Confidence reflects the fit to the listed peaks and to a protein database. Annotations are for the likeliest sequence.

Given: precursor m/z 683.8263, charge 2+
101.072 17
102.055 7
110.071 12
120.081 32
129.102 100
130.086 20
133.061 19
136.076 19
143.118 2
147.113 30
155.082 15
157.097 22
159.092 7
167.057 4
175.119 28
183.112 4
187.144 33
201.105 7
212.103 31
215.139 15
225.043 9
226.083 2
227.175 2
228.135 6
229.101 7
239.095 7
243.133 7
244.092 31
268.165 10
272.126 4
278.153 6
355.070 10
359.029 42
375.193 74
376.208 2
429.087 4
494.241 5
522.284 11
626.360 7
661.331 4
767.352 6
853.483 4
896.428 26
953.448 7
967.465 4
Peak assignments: 147.113 (y1) | 278.153 (y2) | 522.284 (y4) | 896.428 (y7) | 967.465 (y8) | 157.097 (b2) | 272.126 (b3) | 130.086 (y1-NH3) | 129.102 (a2) | 101.072 (imm Q) | 120.081 (imm F) | 136.076 (imm Y)
Rank 1: GVDQAPNYFPMK
Probability correct: 99%
PTMs: none; Formula: C62H91N15O18S; Mass error: -0.5 ppm; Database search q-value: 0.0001

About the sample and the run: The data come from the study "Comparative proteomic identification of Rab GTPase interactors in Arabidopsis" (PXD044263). Sample from Arabidopsis thaliana. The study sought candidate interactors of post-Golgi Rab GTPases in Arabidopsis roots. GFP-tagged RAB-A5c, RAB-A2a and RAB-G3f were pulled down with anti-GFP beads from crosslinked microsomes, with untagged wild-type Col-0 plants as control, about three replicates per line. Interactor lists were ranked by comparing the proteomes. Recorded for this sample: strain: Col-0; material: roots; treatment: naphthyl acetic acid; dose: 5 µM; time: 3 days after treatment (17 days growth); medium: 0.3x Murashige and Skoog, 1% sucrose, liquid; extract: anti-GFP co-immunoprecipitation of crosslinked microsomes. The enzyme used for digestion was trypsin. Instrument: Q Exactive.